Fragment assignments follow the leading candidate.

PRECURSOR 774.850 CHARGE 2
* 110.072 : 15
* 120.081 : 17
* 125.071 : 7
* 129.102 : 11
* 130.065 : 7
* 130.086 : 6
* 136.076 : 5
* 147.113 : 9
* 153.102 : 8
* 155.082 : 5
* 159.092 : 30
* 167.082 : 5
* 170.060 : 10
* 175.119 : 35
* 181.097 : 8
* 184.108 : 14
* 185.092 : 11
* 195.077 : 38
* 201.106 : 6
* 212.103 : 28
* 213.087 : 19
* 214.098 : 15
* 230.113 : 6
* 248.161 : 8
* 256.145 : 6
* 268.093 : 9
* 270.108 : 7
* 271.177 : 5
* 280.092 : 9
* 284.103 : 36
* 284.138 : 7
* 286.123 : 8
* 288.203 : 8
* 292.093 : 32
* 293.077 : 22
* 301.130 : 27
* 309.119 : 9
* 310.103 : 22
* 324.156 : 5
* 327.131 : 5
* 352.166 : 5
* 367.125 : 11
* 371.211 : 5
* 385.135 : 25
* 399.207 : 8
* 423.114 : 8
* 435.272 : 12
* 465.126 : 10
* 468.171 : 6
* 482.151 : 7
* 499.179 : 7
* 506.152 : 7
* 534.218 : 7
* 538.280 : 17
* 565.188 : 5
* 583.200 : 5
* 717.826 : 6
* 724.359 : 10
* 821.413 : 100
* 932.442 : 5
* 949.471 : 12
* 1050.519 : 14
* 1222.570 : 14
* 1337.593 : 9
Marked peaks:
mz,ion
120.08,immonium F
159.09,immonium W
175.12,y1
184.11,a2
185.09,int PD-28
195.08,b2-17
212.10,b2
213.09,int PD
230.11,int TQ
256.15,int PW-28
270.11,int PDG
271.18,y2-17
284.14,int PW
288.20,y2
309.12,b3-18
310.10,b3-17
327.13,b3
367.13,b4-17
385.14,int PDGD
435.27,y3
482.15,b5-17
499.18,b5
534.22,int PWCF
538.28,y4
583.20,b6-17
717.83,y12(2+)
724.36,y5
821.41,y6
932.44,y7-17
949.47,y7
1050.52,y8
1222.57,y10
1337.59,y11
Candidates, best first:
1. NPDGDTQPWCFIR, firm, 99%
Mods: none | Chemical formula: C68H97N19O21S | Explained intensity: 61% | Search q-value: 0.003 | Neutral mass: 1547.685 Da | Order taken from the database: G4-D5

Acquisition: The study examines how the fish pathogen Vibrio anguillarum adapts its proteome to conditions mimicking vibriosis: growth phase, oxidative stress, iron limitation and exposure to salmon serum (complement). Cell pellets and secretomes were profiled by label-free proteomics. The sample: organism: Vibrio anguillarum. Protease used: trypsin. Which instrument and fragmentation? Q Exactive and HCD.